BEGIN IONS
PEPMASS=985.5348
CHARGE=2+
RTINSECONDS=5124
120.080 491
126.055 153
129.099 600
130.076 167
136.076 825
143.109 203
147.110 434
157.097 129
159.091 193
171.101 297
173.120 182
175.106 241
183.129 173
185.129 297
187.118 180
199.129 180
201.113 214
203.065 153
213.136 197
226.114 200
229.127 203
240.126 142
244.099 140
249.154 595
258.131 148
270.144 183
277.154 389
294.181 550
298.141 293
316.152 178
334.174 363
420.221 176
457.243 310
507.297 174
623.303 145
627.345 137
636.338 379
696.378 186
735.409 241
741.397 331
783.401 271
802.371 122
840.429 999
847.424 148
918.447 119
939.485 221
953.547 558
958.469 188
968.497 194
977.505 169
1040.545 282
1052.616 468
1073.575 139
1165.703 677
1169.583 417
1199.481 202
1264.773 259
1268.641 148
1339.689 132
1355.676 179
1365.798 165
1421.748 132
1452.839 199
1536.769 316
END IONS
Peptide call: DSLDSSTVLVLVNAVYFK - 0.90
PTMs: none; Formula: C90H144N20O29; Bond coverage: 13 of 17
Marked peaks: immonium F (120.080), immonium Y (136.076), y1 (147.110), b2 (203.065), y2-NH3 (277.154), y2 (294.181), b3-H2O (298.141), b3 (316.152), int. AVY (334.174), y3 (457.243), y5 (627.345), y6 (741.397), b9 (918.447), y8 (953.547), y9 (1052.616), y10 (1165.703), y11 (1264.773), y12 (1365.798), y13 (1452.839)

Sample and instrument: The enzyme used for digestion was trypsin.